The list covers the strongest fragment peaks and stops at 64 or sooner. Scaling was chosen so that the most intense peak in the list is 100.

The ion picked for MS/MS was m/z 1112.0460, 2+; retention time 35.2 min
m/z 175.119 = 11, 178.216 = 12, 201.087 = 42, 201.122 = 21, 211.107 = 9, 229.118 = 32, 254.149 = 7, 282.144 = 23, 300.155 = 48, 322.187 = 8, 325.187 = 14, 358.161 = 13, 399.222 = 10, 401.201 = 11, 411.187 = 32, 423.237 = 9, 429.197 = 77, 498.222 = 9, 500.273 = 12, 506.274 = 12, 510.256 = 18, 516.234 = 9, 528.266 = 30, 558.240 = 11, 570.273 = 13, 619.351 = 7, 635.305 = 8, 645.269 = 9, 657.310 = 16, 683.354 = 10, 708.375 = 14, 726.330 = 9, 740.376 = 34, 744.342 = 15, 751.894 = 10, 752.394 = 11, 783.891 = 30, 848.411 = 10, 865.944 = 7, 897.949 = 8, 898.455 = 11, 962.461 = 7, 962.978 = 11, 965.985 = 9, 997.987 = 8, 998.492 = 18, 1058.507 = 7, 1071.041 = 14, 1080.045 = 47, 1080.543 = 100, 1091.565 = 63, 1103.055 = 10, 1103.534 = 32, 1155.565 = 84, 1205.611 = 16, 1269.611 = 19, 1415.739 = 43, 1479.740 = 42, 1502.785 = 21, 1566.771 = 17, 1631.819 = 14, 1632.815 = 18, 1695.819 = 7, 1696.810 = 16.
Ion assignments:
y1 175.119
y2 322.187
y3 423.237
y4 570.273
y5 683.354
y8 1058.507
y9 1155.565
y10 1269.611
y10 2+ 635.305
y12 1479.740
y12 2+ 740.376
y13 1566.771
y13 2+ 783.891
y14 1695.819
y14 2+ 848.411
y15 2+ 897.949
y16 2+ 962.461
y17 2+ 997.987
b2 229.118
b3 300.155
b4 429.197
b5 528.266
b6 657.310
b7 744.342
y4-CH4SO 506.274
y5-CH4SO 619.351
y9-CH4SO 1091.565
y10-CH4SO 1205.611
y12-CH4SO 1415.739
y12-CH4SO 2+ 708.375
y13-CH4SO 1502.785
y13-CH4SO 2+ 751.894
y14-CH4SO 1631.819
y15-CH4SO 2+ 865.944
y17-CH4SO 2+ 965.985
b2-H2O 211.107
b3-H2O 282.144
b4-H2O 411.187
b5-H2O 510.256
b7-H2O 726.330
a2 201.122
a4 401.201
a5 500.273
precursor-CH4SO 2+ 1080.045
precursor-NH3 2+ 1103.534
int. AE 201.087
int. PLN 325.187
int. EVE 358.161
int. VAEV 399.222
y13-CH4SO 2+ M+1 752.394
y15 2+ M+1 898.455
y16 2+ M+1 962.978
y17 2+ M+1 998.492
precursor-CH4SO 2+ M+1 1080.543
y14-CH4SO M+1 1632.815
Putative peptide: EVAEVESPLNPSC[Carbamidomethyl]KIM[Oxidation]TFR
Match probability: 99%
Alternative assignments: none in contention
Mods: carbamidomethylation on C13 and oxidation on M16 | Elemental formula: C95H155N25O32S2 | Calculated mass: 2222.0711 Da | Precursor error: +2.8 ppm | Explained intensity: 93% | Bonds covered: 14 of 18 | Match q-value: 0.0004 | Neutral mass: 2222.077 Da

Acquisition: Mass spectrometer: Orbitrap Fusion ETD. Fragmentation method: HCD. Material: synthetic peptides.